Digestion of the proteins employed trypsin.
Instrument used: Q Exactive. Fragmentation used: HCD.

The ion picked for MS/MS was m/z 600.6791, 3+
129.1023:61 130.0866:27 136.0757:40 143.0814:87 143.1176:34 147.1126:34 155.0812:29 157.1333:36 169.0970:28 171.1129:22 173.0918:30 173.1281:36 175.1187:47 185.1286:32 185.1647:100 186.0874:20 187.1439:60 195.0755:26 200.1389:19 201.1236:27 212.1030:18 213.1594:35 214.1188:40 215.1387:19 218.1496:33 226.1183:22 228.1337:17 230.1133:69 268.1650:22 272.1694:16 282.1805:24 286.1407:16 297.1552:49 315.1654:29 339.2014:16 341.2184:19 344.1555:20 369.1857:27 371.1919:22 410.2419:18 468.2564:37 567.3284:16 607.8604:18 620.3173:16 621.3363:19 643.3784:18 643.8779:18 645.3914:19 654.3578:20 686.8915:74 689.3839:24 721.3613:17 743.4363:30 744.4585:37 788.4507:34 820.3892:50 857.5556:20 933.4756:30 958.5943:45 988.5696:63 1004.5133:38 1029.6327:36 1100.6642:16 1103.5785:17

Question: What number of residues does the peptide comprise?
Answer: Number of residues: 19.

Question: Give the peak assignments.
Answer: 129.1023 is y_1-H2O | 130.0866 is y_1-NH3 | 143.0814 is b_2 | 147.1126 is y_1 | 200.1389 is y_2-H2O | 201.1236 is y_2-NH3 | 214.1188 is b_3 | 218.1496 is y_2 | 297.1552 is b_4-H2O | 315.1654 is b_4 | 344.1555 is internal SANA | 371.1919 is internal EAVA | 410.2419 is b_5-H2O | 607.8604 is y_12²⁺ | 643.3784 is y_13²⁺ | 643.8779 is y_13²⁺+i | 645.3914 is y_6 | 686.8915 is y_14²⁺ | 743.4363 is y_15²⁺ | 744.4585 is y_7 | 857.5556 is y_8 | 958.5943 is y_9 | 1029.6327 is y_10 | 1100.6642 is y_11

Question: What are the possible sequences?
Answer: AAATISANAATIVKEAVAK [99%]